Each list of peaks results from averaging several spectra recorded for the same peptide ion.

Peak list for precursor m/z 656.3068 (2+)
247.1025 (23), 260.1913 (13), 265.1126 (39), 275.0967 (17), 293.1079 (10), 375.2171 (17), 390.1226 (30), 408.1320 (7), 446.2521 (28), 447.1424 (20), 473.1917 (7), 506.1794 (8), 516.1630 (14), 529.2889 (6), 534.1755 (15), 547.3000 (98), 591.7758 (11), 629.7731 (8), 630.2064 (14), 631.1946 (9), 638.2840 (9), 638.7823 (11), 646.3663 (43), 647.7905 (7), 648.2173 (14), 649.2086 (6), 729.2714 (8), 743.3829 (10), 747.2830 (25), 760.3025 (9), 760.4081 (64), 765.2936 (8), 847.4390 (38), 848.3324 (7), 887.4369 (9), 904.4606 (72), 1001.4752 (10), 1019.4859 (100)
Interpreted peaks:
y2 +LK	260.1913
y3 +D	375.2171
y4 +A	446.2521
y5 +T	547.3000
y6 +V	646.3663
y7 +N	760.4081
y8 +S	847.4390
y9 +G	904.4606
y10 +D	1019.4859
y11(2+) +Y	591.7758
b2 +EY	293.1079
b3 +D	408.1320
b7	765.2936
y5-H2O	529.2889
y7-NH3	743.3829
y9-NH3	887.4369
y10-H2O	1001.4752
b2-H2O	275.0967
b3-H2O	390.1226
b4-H2O	447.1424
b5-H2O	534.1755
b6-H2O	648.2173
b7-H2O	747.2830
b8-H2O	848.3324
a2	265.1126
Top candidate: EYDGSNVTADLK
Probability: 99%
Mods: none
Chemical formula: C55H86N14O23
Bonds covered: 10 of 11
Stretches of unproven order: L11-K12

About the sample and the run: The sample derives from Zea mays. Fragmentation technique: CID.